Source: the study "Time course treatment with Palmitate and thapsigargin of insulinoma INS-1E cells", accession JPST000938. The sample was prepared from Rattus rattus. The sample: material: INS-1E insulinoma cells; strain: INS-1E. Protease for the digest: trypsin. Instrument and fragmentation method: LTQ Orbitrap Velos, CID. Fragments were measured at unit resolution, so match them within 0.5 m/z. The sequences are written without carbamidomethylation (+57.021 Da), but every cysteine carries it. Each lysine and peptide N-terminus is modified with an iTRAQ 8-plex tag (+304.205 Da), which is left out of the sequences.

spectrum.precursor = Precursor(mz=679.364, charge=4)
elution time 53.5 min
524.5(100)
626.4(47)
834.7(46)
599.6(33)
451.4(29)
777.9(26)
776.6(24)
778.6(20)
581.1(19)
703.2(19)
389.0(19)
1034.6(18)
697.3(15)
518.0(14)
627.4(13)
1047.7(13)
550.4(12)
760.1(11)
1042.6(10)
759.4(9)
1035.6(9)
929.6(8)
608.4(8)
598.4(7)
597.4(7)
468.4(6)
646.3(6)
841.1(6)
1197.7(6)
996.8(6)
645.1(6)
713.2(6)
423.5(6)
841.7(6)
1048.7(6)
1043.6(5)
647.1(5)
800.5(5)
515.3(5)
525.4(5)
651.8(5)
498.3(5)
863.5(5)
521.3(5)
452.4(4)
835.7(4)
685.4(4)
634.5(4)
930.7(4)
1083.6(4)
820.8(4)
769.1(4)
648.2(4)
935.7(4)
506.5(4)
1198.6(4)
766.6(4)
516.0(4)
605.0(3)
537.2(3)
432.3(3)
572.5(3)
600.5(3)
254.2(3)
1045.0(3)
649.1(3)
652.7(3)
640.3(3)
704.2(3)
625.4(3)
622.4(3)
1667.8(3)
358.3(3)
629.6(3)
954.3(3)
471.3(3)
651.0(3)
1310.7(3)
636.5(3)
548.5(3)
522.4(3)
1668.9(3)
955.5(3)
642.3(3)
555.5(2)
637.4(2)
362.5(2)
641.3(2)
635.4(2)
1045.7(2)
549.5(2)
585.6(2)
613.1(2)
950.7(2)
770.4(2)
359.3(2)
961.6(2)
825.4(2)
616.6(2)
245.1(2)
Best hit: YSAPPDVYLDEIPSSPEVK (high)
Mods: only the fixed ones
Chemical formula: C110[13C]14H192N26[15N]2O39
Theoretical neutral mass: 2713.4312 Da
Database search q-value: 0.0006
Matched peaks: y7(2+) at 524.5; b3 at 626.4; b12(2+) at 834.7; b8(2+) at 599.6; y1 at 451.4; b11(2+) at 777.9; y4 at 776.6; y8(2+) at 581.1; y10(2+) at 703.2; y4(2+) at 389.0; b7 at 1034.6; b7(2+) at 518.0; b3 isotope at 627.4; y7 at 1047.7; y2 at 550.4; y11(2+) at 759.4; b7 isotope at 1035.6; b3-18 at 608.4; a3 at 598.4; b1 at 468.4; y12(2+) at 841.1; b8 at 1197.7; y7 isotope at 1048.7; y5 at 863.5; y1 isotope at 452.4; b6 at 935.7; b8 isotope at 1198.6; b9 at 1310.7; b2 at 555.5; y6 at 950.7